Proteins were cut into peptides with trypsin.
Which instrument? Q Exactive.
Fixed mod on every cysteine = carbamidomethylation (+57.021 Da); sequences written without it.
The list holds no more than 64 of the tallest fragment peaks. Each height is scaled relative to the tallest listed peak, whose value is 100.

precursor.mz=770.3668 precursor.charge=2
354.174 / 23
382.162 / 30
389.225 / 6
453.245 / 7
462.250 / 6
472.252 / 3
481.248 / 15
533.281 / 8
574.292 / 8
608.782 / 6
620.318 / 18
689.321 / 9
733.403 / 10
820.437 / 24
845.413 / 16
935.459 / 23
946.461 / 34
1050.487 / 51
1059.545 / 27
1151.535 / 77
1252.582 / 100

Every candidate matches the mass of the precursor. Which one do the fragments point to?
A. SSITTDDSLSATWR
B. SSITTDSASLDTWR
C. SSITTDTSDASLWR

It's A: SSITTDDSLSATWR.

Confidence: 0.99
Peak annotations: 462.250 y3, 533.281 y4, 620.318 y5, 733.403 y6, 820.437 y7, 935.459 y8, 1050.487 y9, 1151.535 y10, 1252.582 y11